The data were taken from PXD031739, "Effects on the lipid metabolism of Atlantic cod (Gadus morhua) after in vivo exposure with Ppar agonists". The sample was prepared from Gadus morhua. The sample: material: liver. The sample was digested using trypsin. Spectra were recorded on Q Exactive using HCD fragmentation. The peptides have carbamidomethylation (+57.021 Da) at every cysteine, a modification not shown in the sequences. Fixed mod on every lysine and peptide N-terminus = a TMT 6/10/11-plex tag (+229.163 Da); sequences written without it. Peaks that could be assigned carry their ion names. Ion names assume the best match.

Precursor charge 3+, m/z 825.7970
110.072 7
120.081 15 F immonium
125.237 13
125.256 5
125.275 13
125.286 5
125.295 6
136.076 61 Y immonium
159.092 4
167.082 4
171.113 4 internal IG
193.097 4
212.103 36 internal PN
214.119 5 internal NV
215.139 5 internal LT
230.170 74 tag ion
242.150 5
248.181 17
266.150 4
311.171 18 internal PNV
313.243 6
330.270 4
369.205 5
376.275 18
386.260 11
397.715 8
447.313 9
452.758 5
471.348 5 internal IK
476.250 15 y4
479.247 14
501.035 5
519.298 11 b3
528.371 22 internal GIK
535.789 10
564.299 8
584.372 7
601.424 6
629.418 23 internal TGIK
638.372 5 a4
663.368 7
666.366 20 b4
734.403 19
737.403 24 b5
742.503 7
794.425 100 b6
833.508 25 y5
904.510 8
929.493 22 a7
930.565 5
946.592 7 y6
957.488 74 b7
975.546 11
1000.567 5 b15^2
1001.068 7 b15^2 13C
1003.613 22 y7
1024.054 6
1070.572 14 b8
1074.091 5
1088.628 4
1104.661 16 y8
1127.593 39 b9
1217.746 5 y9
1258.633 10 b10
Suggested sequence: STTFAGYIGMLTGIKPNVF (prob. 0.99)
Monoisotopic mass: 2474.3649 Da; Precursor mass error: +1.7 ppm; Intensity explained: 71%; Backbone bonds with an ion: 13 of 18; Observed mass: 2474.369 Da